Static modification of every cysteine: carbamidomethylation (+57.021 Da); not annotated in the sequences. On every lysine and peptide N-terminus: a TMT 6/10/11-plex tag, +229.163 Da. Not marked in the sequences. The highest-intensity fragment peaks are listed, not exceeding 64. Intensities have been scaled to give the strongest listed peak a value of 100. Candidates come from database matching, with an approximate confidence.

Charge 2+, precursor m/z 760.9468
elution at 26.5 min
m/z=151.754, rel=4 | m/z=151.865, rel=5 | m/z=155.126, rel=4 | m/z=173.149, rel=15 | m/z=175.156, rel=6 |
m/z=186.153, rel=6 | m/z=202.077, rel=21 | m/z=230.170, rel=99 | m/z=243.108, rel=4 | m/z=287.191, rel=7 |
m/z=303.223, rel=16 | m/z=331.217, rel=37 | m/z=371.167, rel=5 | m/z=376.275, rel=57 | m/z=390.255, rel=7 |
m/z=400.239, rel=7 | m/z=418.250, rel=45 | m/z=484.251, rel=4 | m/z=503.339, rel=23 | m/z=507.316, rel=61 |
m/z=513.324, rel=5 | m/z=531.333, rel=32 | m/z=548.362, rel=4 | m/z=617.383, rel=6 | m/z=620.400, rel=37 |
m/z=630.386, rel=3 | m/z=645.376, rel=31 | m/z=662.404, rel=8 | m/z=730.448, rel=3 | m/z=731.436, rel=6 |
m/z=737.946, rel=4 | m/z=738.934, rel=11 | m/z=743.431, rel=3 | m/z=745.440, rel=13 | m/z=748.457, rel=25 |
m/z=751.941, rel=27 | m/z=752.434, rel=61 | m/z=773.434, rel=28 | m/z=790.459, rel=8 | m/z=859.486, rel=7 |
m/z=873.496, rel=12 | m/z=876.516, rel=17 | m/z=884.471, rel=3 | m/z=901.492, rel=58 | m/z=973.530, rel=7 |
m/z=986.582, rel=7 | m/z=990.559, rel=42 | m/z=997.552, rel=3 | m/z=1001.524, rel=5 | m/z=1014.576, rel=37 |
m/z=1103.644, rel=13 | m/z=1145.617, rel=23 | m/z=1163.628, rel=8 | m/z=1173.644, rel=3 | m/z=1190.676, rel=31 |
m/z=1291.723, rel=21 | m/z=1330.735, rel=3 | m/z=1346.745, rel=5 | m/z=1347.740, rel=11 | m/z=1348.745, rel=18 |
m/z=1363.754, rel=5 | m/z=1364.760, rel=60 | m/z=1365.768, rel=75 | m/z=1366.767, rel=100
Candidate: TSINQQIMK
Confidence in the match: confident
Competing matches: none close
Modified residues: only the fixed ones | Molecular formula: C60[13C]8H119N15[15N]2O19S | Intensity explained: 68% | Bond coverage: 8 of 8 | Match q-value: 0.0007 | Neutral mass: 1519.879 Da | Peptide ends: one end was not made by the enzyme
Fragment ions:
230.170 → whole tag
243.108 → internal NQ
303.223 → a1
331.217 → b1
371.167 → internal NQQ
376.275 → y1
390.255 → a2
400.239 → b2-H2O
418.250 → b2
484.251 → internal INQQ
503.339 → a3
507.316 → y2
513.324 → b3-H2O
531.333 → b3
617.383 → a4
620.400 → y3
645.376 → b4
730.448 → y4-H2O
731.436 → y4-NH3
745.440 → a5
748.457 → y4
751.941 → prec-H2O++
752.434 → prec-NH3++
773.434 → b5
859.486 → y5-NH3
873.496 → a6
876.516 → y5
884.471 → b6-NH3
901.492 → b6
973.530 → y6-NH3
986.582 → a7
990.559 → y6
997.552 → b7-NH3
1014.576 → b7
1103.644 → y7
1145.617 → b8
1173.644 → y8-NH3
1190.676 → y8

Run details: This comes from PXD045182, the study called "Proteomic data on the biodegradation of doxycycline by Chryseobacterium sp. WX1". The biological source of the sample is Chryseobacterium sp. P567. Sample conditions: strain: WX1; material: cells; time: 24 h; medium: doxycycline degradation medium. The sample was digested using trypsin. Instrument used: Orbitrap Exploris 480. Fragmentation used: HCD.